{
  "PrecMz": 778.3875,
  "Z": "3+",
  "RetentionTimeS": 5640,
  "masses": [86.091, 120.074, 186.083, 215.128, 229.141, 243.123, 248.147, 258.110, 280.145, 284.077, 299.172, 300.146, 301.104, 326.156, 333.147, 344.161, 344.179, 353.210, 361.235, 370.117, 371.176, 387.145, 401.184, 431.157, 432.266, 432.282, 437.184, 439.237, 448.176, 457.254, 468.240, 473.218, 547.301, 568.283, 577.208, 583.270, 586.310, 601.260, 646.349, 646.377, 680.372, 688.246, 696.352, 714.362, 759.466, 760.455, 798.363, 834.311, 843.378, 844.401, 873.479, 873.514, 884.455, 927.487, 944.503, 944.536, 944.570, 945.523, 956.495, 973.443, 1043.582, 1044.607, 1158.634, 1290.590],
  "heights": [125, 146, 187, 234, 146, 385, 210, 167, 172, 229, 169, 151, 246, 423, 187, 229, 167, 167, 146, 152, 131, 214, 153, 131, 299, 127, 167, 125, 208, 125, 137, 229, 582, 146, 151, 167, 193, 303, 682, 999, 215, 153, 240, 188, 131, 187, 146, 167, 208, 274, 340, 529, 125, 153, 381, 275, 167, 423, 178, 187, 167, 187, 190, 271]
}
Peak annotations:
ion	m/z
y4	432.282
y5 +D	547.301
y6 +V	646.377
y7 +L	759.466
y8 +N	873.514
y9 +A	944.536
y11 +DV	1158.634
b3 +IET	344.179
b5 +IE	586.310
b6 +Q	714.362
b11	1290.590
b6-18	696.352
b8-17	973.443
int. ANL	299.172
Putative peptide: IETIEQEFGQDVANLVDALTK (0.99)
Mods: none
Chemical formula: C102H165N25O37
Monoisotopic mass: 2332.1798 Da
Precursor error: -16.8 ppm
Bond coverage: 11 of 20
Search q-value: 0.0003
Neutral mass: 2332.141 Da
Order taken from the database: I1-T3, I4-E5, E7-Q10, A18-K21

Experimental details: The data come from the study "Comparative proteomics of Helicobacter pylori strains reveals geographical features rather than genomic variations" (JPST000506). The sample: organism: Helicobacter pylori. Digestion protease: trypsin.